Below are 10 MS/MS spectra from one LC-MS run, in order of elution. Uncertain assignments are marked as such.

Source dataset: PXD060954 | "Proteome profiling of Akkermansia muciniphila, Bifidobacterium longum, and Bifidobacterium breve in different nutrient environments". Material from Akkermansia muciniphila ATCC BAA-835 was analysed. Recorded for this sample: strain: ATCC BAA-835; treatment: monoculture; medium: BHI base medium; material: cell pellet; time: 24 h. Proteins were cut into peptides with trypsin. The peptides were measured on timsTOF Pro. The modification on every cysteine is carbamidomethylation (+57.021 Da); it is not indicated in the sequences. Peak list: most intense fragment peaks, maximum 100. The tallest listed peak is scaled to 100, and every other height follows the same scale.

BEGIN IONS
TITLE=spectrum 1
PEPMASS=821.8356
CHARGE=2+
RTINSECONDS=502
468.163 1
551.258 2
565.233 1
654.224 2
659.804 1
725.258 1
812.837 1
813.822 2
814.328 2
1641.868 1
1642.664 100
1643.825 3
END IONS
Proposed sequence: none found
Observed mass: 1641.657 Da

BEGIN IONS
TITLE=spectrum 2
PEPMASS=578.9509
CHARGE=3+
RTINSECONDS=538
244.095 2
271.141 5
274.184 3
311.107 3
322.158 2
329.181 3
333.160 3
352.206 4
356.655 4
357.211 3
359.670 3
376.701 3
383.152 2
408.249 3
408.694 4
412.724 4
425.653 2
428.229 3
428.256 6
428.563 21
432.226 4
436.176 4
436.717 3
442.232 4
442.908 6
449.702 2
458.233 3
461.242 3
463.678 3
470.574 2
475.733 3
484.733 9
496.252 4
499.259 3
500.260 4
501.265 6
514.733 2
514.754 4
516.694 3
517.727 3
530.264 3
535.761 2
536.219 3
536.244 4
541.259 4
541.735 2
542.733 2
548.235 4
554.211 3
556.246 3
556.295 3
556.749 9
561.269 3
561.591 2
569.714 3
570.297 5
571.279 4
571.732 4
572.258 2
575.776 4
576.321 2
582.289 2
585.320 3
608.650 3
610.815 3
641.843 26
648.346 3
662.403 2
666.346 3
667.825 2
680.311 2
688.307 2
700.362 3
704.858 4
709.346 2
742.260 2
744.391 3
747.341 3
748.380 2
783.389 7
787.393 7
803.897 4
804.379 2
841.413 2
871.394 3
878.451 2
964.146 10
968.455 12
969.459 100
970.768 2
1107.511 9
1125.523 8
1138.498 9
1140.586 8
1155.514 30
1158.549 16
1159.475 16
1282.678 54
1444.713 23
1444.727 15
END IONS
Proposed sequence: unknown
Observed mass: 1733.831 Da

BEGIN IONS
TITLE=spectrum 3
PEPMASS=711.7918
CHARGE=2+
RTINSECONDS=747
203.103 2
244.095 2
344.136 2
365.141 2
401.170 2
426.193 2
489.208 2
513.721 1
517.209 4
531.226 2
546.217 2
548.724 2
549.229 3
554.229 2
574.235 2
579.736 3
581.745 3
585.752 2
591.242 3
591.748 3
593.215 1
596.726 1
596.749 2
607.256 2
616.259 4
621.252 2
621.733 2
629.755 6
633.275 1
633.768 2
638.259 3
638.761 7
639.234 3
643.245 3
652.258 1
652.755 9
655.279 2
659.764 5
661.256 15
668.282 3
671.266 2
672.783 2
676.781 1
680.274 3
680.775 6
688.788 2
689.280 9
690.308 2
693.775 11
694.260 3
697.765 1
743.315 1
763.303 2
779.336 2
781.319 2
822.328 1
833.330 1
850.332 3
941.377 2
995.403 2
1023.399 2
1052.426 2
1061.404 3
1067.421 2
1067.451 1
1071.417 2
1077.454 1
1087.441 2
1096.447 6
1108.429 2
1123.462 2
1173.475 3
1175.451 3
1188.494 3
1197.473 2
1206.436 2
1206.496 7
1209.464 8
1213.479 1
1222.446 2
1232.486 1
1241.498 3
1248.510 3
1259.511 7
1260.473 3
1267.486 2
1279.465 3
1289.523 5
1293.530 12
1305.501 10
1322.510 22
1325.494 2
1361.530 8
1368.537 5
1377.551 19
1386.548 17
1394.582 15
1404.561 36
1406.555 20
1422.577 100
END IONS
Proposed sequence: none found
Observed mass: 1421.569 Da

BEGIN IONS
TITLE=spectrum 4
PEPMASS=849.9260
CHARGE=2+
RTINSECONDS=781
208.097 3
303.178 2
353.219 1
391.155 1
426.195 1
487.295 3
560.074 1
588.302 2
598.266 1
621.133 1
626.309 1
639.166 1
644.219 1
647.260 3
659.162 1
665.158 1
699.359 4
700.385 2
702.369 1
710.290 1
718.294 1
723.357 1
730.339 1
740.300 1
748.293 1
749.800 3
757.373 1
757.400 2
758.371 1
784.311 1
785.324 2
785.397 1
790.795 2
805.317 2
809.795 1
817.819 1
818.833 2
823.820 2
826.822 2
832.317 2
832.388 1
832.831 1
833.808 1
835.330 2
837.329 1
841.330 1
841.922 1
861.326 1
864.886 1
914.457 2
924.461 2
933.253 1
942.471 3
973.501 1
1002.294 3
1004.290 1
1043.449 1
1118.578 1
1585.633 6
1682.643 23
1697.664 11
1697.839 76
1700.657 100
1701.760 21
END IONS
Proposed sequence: no peptide assigned
Observed mass: 1697.837 Da

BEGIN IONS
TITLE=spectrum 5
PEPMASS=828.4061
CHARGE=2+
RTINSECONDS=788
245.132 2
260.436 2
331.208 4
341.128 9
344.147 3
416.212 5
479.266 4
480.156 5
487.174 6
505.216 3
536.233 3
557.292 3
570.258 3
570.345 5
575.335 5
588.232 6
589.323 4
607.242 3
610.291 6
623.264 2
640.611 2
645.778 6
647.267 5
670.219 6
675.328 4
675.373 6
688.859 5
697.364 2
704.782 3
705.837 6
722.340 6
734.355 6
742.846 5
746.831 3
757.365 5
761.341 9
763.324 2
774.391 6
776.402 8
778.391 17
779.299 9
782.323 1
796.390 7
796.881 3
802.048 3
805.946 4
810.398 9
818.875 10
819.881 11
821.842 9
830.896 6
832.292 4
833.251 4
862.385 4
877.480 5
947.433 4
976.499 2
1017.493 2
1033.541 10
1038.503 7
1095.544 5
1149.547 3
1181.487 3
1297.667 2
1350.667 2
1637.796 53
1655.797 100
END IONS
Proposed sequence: no reliable match
Observed mass: 1654.798 Da

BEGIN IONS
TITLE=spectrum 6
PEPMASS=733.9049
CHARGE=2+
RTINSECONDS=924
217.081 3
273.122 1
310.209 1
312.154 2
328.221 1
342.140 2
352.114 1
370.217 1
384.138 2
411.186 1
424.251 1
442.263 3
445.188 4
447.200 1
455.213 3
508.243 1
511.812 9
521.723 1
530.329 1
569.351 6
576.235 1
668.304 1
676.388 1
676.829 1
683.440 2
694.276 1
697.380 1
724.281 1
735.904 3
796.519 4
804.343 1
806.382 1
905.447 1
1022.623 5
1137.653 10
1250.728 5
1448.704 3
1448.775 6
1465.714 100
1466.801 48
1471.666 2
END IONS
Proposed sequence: unidentified
Observed mass: 1465.795 Da

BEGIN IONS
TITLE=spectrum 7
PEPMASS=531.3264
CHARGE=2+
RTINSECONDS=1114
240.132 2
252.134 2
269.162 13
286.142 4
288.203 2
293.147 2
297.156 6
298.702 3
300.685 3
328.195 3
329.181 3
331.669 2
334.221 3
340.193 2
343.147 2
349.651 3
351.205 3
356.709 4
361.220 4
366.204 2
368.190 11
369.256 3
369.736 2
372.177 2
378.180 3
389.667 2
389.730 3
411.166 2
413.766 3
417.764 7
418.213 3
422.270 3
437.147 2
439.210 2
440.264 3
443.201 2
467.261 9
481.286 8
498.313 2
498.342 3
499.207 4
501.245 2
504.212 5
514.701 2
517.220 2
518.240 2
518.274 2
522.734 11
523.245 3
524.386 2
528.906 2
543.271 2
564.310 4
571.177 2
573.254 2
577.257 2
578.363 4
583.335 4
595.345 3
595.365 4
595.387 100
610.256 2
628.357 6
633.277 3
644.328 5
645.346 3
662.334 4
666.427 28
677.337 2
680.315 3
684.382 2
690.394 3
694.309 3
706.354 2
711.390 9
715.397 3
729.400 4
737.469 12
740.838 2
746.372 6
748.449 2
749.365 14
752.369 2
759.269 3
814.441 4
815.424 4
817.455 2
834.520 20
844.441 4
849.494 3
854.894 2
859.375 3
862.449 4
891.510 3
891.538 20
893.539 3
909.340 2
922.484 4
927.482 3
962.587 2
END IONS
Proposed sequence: unknown
Observed mass: 1060.638 Da
Seems to contain ions of: RPLNFTLSSLEDAK [z=3] - 481.29 is b4, 628.36 is b5, 662.33 is y6, 729.40 is b6, 749.37 is y7, 862.45 is y8

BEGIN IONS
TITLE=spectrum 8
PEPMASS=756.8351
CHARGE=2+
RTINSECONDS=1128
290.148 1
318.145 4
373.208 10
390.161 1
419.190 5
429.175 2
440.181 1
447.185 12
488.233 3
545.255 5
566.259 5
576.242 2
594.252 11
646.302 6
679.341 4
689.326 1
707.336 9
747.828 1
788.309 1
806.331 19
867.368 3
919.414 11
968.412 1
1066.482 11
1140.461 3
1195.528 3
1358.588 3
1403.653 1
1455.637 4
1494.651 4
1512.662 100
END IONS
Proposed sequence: NTLTAGMEEEDFR (toss-up)
Observed mass: 1511.656 Da
Annotation: 1512.66 is precursor, 806.33 is y6-18, 566.26 is y4, 747.83 is precursor-18^2, 689.33 is b7

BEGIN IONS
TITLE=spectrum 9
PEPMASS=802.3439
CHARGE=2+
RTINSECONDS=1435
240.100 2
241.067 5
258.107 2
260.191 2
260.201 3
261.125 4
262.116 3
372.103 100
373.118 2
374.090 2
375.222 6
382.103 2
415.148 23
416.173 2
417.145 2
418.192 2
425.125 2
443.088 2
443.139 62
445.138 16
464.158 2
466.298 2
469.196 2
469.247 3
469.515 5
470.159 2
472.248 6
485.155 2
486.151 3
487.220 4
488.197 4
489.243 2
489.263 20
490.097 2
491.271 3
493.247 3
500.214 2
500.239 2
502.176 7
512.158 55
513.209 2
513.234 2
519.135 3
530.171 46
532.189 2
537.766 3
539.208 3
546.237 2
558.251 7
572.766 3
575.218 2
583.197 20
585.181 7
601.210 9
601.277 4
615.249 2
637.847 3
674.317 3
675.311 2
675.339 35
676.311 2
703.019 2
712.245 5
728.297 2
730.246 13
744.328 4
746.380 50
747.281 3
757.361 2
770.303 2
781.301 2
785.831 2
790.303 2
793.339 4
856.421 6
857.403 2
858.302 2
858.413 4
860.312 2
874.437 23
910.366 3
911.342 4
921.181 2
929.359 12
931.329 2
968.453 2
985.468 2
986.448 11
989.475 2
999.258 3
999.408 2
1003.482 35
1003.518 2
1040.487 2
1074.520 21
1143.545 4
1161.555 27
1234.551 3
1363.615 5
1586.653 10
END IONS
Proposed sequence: none found
Observed mass: 1602.673 Da

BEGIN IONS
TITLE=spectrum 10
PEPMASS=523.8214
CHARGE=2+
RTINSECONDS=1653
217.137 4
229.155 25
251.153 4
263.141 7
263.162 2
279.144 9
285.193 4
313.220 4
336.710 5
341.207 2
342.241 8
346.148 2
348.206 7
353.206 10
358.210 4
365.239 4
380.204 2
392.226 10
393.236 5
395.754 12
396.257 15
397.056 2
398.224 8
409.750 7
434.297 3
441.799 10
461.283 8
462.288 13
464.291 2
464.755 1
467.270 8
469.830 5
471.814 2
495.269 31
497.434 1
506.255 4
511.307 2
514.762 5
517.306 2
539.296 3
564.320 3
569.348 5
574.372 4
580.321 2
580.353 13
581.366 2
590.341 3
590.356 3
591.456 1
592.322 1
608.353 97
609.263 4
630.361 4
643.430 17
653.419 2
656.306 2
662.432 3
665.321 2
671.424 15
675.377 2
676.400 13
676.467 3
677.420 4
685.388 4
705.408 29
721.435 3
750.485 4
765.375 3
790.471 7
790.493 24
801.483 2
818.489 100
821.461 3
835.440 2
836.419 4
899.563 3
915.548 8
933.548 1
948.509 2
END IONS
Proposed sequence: unassigned
Observed mass: 1045.628 Da